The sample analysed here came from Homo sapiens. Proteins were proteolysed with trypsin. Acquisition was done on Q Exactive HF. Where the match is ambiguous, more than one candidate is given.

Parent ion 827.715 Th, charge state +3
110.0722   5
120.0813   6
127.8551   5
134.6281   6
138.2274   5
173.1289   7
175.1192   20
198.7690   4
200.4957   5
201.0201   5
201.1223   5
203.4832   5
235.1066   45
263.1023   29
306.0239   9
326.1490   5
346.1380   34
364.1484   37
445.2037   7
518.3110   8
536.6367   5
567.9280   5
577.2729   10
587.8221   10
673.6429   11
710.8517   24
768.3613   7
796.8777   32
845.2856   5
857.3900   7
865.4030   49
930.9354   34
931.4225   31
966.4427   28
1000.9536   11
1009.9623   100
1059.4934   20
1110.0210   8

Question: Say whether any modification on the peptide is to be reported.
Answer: Modifications to report: none.

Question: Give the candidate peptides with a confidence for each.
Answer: DFTVSAMHGDMDQKERDVIMR
Est. probability: 99%

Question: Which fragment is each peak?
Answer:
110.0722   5 [H immonium]
120.0813   6 [F immonium]
127.8551   5 [unknown]
134.6281   6 [unknown]
138.2274   5 [unknown]
173.1289   7 [int. TV-28]
175.1192   20 [y1]
198.7690   4 [unknown]
200.4957   5 [unknown]
201.0201   5 [unknown]
201.1223   5 [int. TV]
203.4832   5 [unknown]
235.1066   45 [a2]
263.1023   29 [b2]
306.0239   9 [unknown]
326.1490   5 [unknown]
346.1380   34 [b3-18]
364.1484   37 [b3]
445.2037   7 [b8(2+)]
518.3110   8 [y4]
536.6367   5 [unknown]
567.9280   5 [unknown]
577.2729   10 [unknown]
587.8221   10 [y9(2+)]
673.6429   11 [unknown]
710.8517   24 [y11(2+)]
768.3613   7 [y12(2+)]
796.8777   32 [y13(2+)]
845.2856   5 [unknown]
857.3900   7 [unknown]
865.4030   49 [y14(2+)]
930.9354   34 [y15(2+)]
931.4225   31 [unknown]
966.4427   28 [y16(2+)]
1000.9536   11 [y17-18(2+)]
1009.9623   100 [y17(2+)]
1059.4934   20 [y18(2+)]
1110.0210   8 [y19(2+)]